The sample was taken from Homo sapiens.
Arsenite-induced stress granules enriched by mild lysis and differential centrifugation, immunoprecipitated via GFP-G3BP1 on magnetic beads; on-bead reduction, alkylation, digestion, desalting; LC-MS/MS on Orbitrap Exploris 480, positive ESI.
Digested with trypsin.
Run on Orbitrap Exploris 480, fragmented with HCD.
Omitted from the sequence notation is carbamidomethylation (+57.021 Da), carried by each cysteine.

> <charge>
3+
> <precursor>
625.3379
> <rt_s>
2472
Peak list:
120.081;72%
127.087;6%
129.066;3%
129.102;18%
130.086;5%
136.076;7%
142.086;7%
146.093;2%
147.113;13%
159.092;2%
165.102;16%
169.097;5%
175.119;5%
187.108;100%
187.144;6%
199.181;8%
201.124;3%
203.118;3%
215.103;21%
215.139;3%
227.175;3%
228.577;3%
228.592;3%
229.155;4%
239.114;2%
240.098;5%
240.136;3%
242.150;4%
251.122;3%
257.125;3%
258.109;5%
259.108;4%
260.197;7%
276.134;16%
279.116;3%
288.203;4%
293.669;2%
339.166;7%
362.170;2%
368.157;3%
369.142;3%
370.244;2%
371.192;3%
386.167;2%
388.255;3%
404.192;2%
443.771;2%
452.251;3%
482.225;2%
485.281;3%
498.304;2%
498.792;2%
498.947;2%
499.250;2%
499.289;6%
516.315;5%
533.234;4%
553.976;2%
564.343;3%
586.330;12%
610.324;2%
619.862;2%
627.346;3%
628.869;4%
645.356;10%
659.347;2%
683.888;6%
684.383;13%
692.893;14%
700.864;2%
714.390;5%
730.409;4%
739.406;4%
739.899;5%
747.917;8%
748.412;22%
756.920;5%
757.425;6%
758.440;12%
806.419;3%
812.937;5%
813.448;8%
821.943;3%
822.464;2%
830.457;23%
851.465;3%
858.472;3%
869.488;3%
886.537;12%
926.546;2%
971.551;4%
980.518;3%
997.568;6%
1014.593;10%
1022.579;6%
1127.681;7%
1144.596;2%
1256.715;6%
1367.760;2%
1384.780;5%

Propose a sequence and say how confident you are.
DVFQQEIQKLEQQLK (confidence 99%)

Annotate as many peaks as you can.
147.11 (y1), 260.20 (y2), 388.26 (y3), 516.32 (y4), 645.36 (y5), 758.44 (y6), 886.54 (y7), 443.77 (y7²⁺), 1014.59 (y8), 1127.68 (y9), 564.34 (y9²⁺), 1256.72 (y10), 628.87 (y10²⁺), 1384.78 (y11), 692.89 (y11²⁺), 756.92 (y12²⁺), 830.46 (y13²⁺), 553.98 (y13³⁺), 215.10 (b2), 362.17 (b3), 129.10 (y1-H2O), 130.09 (y1-NH3), 370.24 (y3-H2O), 498.30 (y4-H2O), 499.29 (y4-NH3), 627.35 (y5-H2O), 997.57 (y8-NH3), 498.79 (y8-H2O²⁺), 619.86 (y10-H2O²⁺), 1367.76 (y11-NH3), 683.89 (y11-H2O²⁺), 684.38 (y11-NH3²⁺), 747.92 (y12-H2O²⁺), 748.41 (y12-NH3²⁺), 821.94 (y13-NH3²⁺), 187.11 (a2), 240.10 (internal QE-H2O), 242.15 (internal IQ), 257.13 (internal QQ), 258.11 (internal QE), 276.13 (internal FQ), 368.16 (internal QQE-H2O), 371.19 (internal QEI), 386.17 (internal QQE), 404.19 (internal FQQ), 499.25 (internal QQEI), 533.23 (internal FQQE), 120.08 (imm. F), 757.43 (y12²⁺+i)